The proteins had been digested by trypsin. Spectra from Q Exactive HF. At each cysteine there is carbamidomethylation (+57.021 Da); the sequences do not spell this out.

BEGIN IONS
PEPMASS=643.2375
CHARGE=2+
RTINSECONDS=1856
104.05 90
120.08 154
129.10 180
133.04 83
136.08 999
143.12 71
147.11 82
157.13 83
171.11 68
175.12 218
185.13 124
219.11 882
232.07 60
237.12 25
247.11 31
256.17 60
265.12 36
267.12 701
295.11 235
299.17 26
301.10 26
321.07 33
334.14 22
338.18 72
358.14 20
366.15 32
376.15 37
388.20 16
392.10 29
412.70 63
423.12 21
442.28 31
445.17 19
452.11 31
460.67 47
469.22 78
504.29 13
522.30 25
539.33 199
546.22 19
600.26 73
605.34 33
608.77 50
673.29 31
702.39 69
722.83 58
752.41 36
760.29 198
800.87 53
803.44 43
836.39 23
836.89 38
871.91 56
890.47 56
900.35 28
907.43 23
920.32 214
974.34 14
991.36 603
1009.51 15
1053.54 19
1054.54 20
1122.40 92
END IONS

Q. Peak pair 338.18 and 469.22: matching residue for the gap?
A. A residue mass of 131.04, that of methionine (M), matches the observed gap of 131.04.

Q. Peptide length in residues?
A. 9 residues in total.

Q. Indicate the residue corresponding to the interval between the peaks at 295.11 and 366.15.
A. A gap of 71.04 fits alanine (A), residue mass 71.04.

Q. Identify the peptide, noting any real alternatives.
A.
1) YMACCMMYR 0.99

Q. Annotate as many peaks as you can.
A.
y1 +R	175.12
y2 +Y	338.18
y3 +M	469.22
y4 +M	600.26
y5 +C	760.29
y6 +C	920.32
y6++	460.67
y7 +A	991.36
y8 +M	1122.40
b2 +YM	295.11
b3 +A	366.15
y7-NH3	974.34
a2	267.12
int(AC)	232.07
int(CC)	321.07
int(ACC)	392.10
int(CMM)	423.12
int(CCM)	452.11
Imm-M	104.05
Imm-C(cam)	133.04
Imm-Y	136.08

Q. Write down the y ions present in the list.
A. y1, y2, y3, y4, y5, y6, y7 and y8.